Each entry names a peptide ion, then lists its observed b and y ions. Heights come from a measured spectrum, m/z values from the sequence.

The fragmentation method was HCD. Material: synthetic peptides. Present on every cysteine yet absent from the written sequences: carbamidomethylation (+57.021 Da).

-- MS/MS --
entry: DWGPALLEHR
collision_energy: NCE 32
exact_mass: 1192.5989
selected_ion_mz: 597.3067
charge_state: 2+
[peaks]
175.1190 [150] y_1+
302.1135 [240] b_2+
312.1779 [300] y_2+
334.1979 [30] y_5++
359.1350 [70] b_3+
369.7165 [30] y_6++
418.2429 [550] y_7++
441.2205 [230] y_3+
446.7536 [600] y_8++
456.1878 [20] b_4+
527.2249 [30] b_5+
539.7933 [80] y_9++
554.3045 [480] y_4+
640.3090 [20] b_6+
667.3886 [360] y_5+
738.4257 [250] y_6+
835.4785 [520] y_7+
892.4999 [1000] y_8+

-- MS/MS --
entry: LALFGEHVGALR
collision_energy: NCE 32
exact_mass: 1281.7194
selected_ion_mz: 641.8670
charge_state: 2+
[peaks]
175.1190 [150] y_1+
185.1284 [630] b_2+
288.2030 [40] y_2+
298.2125 [310] b_3+
326.6981 [150] y_6++
359.2401 [30] y_3+
391.2194 [20] y_7++
416.2616 [400] y_4+
419.7301 [220] y_8++
445.2809 [10] b_4+
493.2643 [670] y_9++
515.3300 [270] y_5+
549.8063 [550] y_10++
585.3250 [440] y_11++
631.3450 [20] b_6+
652.3889 [440] y_6+
768.4039 [70] b_7+
781.4315 [180] y_7+
838.4530 [1000] y_8+
867.4723 [40] b_8+
924.4938 [20] b_9+
985.5214 [790] y_9+
995.5309 [30] b_10+
1098.6055 [270] y_10+
1169.6426 [60] y_11+

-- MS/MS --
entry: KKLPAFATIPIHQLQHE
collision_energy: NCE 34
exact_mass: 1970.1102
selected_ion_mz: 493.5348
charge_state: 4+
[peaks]
129.1022 [190] b_2++
148.0604 [110] y_1+
234.1707 [30] b_4++
257.1972 [30] b_2+
269.6892 [50] b_5++
285.1194 [240] y_2+
334.5103 [40] y_8+++
343.2234 [80] b_6++
370.2813 [70] b_3+
378.7420 [40] b_7++
396.1934 [260] y_6++
413.1779 [30] y_3+
429.2658 [30] b_8++
452.7354 [50] y_7++
467.3340 [10] b_4+
501.2618 [1000] y_8++
502.2684 [160] y_13+++
526.2620 [60] y_4+
538.3712 [90] b_5+
557.8038 [130] y_9++
608.3276 [70] y_10++
643.8462 [110] y_11++
654.3206 [60] y_5+
685.4396 [30] b_6+
756.4767 [10] b_7+
791.3795 [110] y_6+
857.5244 [20] b_8+
904.4636 [20] y_7+
1001.5163 [190] y_8+

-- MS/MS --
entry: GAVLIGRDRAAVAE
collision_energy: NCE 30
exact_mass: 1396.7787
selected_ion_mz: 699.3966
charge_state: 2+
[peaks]
129.0659 [30] b_2+
219.0975 [120] y_2+
228.1343 [630] b_3+
341.2183 [600] b_4+
454.3024 [120] b_5+
469.7802 [340] b_9++
472.7491 [60] y_9++
505.2987 [120] b_10++
585.8331 [80] y_11++
590.3515 [230] b_12++
616.3413 [1000] y_6+
635.3673 [80] y_12++
667.4250 [110] b_7+
670.8859 [40] y_13++
731.3682 [170] y_7+
782.4519 [850] b_8+
944.4908 [80] y_9+
1057.5748 [60] y_10+

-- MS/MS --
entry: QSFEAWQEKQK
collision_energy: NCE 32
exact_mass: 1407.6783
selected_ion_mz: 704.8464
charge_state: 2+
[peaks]
147.1128 [535] y_1+
216.0979 [768] b_2+
275.1714 [465] y_2+
363.1663 [186] b_3+
403.2664 [372] y_3+
459.2456 [163] y_7++
492.2089 [140] b_4+
532.3090 [465] y_4+
597.3011 [186] y_9++
660.3675 [791] y_5+
846.4468 [1000] y_6+
917.4839 [977] y_7+
1046.5265 [419] y_8+
1193.5950 [488] y_9+
1280.6270 [163] y_10+

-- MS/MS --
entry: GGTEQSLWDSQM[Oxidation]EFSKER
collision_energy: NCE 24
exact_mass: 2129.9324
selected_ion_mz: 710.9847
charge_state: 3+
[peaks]
175.1190 [20] y_1+
216.0979 [100] b_3+
304.1616 [20] y_2+
345.1405 [70] b_4+
432.2565 [10] y_3+
471.7211 [20] y_7++
473.1991 [60] b_5+
519.2885 [30] y_4+
535.7504 [10] y_8++
560.2311 [20] b_6+
579.2664 [150] y_9++
636.7799 [260] y_10++
666.3569 [30] y_5+
673.3151 [100] b_7+
729.8195 [810] y_11++
786.3616 [370] y_12++
795.3995 [30] y_6+
829.8776 [1000] y_13++
859.3945 [20] b_8+
893.9069 [630] y_14++
942.4349 [20] y_7+
958.4282 [210] y_15++
1008.9520 [40] y_16++
1157.5255 [30] y_9+
1272.5525 [20] y_10+

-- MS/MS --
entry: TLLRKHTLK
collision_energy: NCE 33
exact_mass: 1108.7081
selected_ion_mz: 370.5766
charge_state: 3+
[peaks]
147.1128 [1000] y_1+
215.1390 [300] b_2+
249.6554 [120] y_4++
260.1969 [400] y_2+
361.2445 [750] y_3+
375.2427 [550] b_6++
391.7534 [130] y_6++
448.2954 [960] y_7++
482.3085 [150] b_8++
498.3035 [140] y_4+
504.8375 [600] y_8++
612.4191 [130] b_5+
749.4781 [450] b_6+

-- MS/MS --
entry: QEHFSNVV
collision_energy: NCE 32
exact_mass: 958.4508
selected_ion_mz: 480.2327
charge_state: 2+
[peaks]
118.0863 [630] y_1+
217.1547 [160] y_2+
315.1375 [40] b_5++
372.1590 [140] b_6++
395.1674 [350] b_3+
542.2358 [220] b_4+
629.2678 [220] b_5+
743.3107 [1000] b_6+
831.3995 [30] y_7+
842.3792 [230] b_7+